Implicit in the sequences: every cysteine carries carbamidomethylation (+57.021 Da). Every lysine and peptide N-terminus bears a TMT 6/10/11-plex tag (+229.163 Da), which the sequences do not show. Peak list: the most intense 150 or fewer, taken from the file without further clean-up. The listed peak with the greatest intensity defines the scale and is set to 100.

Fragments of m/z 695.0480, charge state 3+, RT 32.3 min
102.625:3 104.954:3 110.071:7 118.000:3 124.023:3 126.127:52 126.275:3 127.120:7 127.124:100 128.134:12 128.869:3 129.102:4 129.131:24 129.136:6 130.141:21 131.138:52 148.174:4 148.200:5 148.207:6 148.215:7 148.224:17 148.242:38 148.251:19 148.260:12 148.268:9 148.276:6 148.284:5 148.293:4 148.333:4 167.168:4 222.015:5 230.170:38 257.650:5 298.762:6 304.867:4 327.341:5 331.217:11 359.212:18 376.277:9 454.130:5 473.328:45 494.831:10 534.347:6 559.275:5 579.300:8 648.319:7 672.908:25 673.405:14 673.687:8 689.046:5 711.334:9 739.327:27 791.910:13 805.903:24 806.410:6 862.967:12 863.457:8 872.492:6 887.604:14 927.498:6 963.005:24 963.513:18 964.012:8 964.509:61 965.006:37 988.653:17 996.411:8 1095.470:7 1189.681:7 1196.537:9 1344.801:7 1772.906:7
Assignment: EYGCPCVTGKPK
Match confidence: very strong, 99%
PTMs: only the fixed ones; Chemical formula: C83[13C]12H154N19[15N]3O25S2; Theoretical neutral mass: 2082.1211 Da; Share of listed intensity explained: 59%; Backbone bonds with an ion: 8 of 11; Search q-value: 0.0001; Protein: Elongation factor G, mitochondrial (GFM1, A0ABI7WXX5); Residues: 514-525; Organism: Felis catus; Measured neutral mass: 2082.122 Da; Order not shown by the fragments: Y2-G3, P5-C6, G9-K10
Peaks accounted for: 126.127 is tag reporter | 127.120 is tag reporter | 127.124 is tag reporter | 128.134 is tag reporter | 129.131 is tag reporter | 129.136 is tag reporter | 130.141 is tag reporter | 131.138 is tag reporter | 230.170 is tag ion | 331.217 is a1 | 359.212 is b1 | 376.277 is y1 | 473.328 is y2 | 494.831 is y5 2+ | 579.300 is b3 | 672.908 is y8 2+ | 673.405 is y8 2+ isotope | 689.046 is p-H2O 3+ | 711.334 is a4 | 739.327 is b4 | 805.903 is b10 2+ | 806.410 is b10 2+ isotope | 862.967 is y11 2+ | 887.604 is y4 | 988.653 is y5 | 996.411 is b6 | 1095.470 is b7 | 1196.537 is b8 | 1344.801 is y8

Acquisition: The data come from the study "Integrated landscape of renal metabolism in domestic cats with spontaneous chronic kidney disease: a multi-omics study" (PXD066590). This one is from Felis catus. Recorded for this sample: material: kidney medulla. Cleaved with trypsin. The mass spectrometer used for acquisition was Orbitrap Fusion Lumos.